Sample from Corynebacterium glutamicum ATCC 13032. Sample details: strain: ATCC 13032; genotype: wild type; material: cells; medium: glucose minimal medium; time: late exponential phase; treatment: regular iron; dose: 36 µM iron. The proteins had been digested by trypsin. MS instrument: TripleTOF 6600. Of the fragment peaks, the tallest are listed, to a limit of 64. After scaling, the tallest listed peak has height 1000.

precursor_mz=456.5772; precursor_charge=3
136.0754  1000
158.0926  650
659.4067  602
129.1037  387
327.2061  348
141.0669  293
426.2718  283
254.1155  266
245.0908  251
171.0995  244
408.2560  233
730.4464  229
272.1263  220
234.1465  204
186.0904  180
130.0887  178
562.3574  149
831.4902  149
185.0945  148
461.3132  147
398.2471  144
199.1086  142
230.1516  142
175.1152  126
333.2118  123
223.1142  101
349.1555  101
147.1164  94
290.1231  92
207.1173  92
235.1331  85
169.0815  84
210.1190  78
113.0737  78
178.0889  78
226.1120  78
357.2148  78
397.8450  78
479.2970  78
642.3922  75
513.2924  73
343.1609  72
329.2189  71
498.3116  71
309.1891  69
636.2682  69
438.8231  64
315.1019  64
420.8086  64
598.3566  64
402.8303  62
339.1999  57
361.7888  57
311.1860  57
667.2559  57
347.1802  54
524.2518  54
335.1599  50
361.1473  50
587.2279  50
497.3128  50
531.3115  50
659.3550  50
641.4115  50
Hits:
1. NAYSTTAPTKVSK: 0.99
PTMs: none
Molecular formula: C59H98N16O21
Theoretical neutral mass: 1366.7092 Da
Precursor mass error: +0.4 ppm
Matched intensity: 55%
Bond coverage: 9 of 12
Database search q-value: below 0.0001
Protein: Probable cytosol aminopeptidase (pepA, A0AB72VCB4)
Residues: 4-16
Residues the ladder does not order: N1-A2, S4-T5, S12-K13
What each peak is: 129.1037: y1-H2O | 130.0887: y1-NH3 | 136.0754: imm(Y) | 158.0926: a2 | 186.0904: b2 | 199.1086: int. PT | 230.1516: int. TK | 234.1465: y2 | 327.2061: int. PTK | 329.2189: int. TKV | 333.2118: y3 | 349.1555: b3 | 357.2148: y7-NH3++ | 426.2718: int. PTKV | 461.3132: y4 | 562.3574: y5 | 642.3922: y6-NH3 | 659.4067: y6 | 730.4464: y7 | 831.4902: y8